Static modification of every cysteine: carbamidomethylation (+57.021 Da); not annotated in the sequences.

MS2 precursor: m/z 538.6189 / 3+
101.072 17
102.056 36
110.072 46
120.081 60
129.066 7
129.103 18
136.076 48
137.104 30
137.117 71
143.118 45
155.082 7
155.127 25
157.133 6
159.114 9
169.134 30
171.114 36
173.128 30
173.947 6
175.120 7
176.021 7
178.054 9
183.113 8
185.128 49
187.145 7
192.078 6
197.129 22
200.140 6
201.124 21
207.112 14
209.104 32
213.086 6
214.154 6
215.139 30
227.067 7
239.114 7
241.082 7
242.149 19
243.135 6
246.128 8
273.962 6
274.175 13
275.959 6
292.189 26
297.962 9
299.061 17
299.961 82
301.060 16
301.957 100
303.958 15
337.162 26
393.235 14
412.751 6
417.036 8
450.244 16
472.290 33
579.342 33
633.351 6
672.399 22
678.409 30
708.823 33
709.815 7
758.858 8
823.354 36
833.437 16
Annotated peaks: 137.117: y1-H2O | 110.072: imm. H | 823.354: b7 | 102.056: imm. E | 579.342: y5 | 209.104: b2 | 678.409: y6 | 337.162: b3 | 292.189: y2 | 155.127: y1 | 101.072: imm. Q | 450.244: b4 | 393.235: y3 | 274.175: y2-H2O
Interpretation: AHQLEEDIVSVTHK(+8) (99%)
Modifications: a heavy SILAC label on K14; Formula: C63[13C]6H112N18[15N]2O24; Theoretical neutral mass: 1612.8300 Da; Precursor error: +3.0 ppm; Matched intensity: 30%; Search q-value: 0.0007; Precursor neutral mass: 1612.835 Da; Residues whose order the peaks leave open: A1-H2, E5-D7, S10-V11

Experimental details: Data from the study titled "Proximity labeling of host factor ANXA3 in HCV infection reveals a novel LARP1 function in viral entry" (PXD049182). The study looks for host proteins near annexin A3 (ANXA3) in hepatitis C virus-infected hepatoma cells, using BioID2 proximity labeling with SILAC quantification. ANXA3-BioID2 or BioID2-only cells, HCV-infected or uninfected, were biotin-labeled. The sample: organism: Homo sapiens; hepatitis C virus; strain: Huh7.5; material: cell lysate streptavidin pull-down; extract: biotinylated proteins, streptavidin enrichment, in-gel trypsin digest. Peptides were produced with trypsin as the protease. For these measurements the instrument was Q Exactive and fragmentation was done by HCD.